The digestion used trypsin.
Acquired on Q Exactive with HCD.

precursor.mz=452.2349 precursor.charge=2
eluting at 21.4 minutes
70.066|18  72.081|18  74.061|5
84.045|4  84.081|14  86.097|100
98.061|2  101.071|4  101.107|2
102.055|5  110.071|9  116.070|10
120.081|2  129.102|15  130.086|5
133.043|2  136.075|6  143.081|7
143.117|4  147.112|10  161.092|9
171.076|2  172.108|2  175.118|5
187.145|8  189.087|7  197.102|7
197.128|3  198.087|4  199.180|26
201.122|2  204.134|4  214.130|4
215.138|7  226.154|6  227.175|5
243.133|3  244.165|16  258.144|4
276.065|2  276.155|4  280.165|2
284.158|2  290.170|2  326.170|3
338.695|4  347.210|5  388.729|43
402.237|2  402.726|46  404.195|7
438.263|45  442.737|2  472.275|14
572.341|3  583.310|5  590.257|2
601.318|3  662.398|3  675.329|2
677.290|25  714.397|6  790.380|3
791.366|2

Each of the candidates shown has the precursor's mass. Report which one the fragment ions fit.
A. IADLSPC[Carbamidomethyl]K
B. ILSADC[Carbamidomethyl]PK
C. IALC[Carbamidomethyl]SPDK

B
b and y ions that find a matching peak: 3 for A, 7 for B and 2 for C.

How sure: secure
Assigned peaks:
  147.112 y1
  244.165 y2
  404.195 y3
  590.257 y5
  677.290 y6
  790.380 y7
  227.175 b2
  129.102 y1-H2O
  130.086 y1-NH3
  226.154 y2-H2O
  199.180 a2
  70.066 imm P
  84.081 imm K-NH3
  86.097 imm L/I
  101.107 imm K
  133.043 imm C(cam)